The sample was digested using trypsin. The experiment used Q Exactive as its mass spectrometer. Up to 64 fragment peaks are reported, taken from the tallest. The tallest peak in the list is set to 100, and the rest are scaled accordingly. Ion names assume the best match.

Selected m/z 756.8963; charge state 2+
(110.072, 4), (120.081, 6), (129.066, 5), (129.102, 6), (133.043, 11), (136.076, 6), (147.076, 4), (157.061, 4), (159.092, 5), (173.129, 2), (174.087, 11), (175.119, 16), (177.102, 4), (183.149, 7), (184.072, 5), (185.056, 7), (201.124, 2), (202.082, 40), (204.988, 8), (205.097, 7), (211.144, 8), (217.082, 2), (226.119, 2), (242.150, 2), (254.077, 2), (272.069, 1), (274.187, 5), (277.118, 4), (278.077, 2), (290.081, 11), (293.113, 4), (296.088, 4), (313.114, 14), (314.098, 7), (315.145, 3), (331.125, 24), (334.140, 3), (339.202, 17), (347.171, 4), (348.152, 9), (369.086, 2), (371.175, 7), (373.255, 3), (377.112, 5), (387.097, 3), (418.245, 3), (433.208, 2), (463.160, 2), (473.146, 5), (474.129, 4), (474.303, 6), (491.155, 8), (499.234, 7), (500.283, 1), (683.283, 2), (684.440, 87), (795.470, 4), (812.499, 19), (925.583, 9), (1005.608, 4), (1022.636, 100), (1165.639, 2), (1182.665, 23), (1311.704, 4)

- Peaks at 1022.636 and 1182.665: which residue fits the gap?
  Observed 160.029, residue mass 160.031, matched to cysteine (C) with carbamidomethylation.

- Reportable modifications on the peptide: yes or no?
  Reportable modification: yes; carbamidomethylation on C4.

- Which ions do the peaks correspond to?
  Imm-C(cam) at 133.04, internal TV-CO at 173.13, a2 at 174.09, y1 at 175.12, internal PL-CO at 183.15, b2-H2O at 184.07, b2-NH3 at 185.06, internal TV at 201.12, b2 at 202.08, internal PL at 211.14, internal SE at 217.08, internal QP at 226.12, internal LQ at 242.15, internal EC[Carbamidomethyl]-H2O at 272.07, y2 at 274.19, internal EC[Carbamidomethyl] at 290.08, b3-H2O at 313.11, b3-NH3 at 314.10, b3 at 331.13, internal PLQ at 339.20, internal C[Carbamidomethyl]PL at 371.18, y3 at 373.26, internal SEC[Carbamidomethyl] at 377.11, a4 at 463.16, b4-H2O at 473.15, b4-NH3 at 474.13, y4 at 474.30, b4 at 491.16, internal C[Carbamidomethyl]PLQ at 499.23, b6-H2O at 683.28, y6 at 684.44, y7-NH3 at 795.47, y7 at 812.50, y8 at 925.58, y9-NH3 at 1005.61, y9 at 1022.64, y10-NH3 at 1165.64, y10 at 1182.67, y11 at 1311.70

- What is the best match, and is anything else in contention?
  NSEC[Carbamidomethyl]PLQPITVVR
Probability: 99%

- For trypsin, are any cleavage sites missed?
  No.

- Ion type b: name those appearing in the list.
  b2, b3 and b4.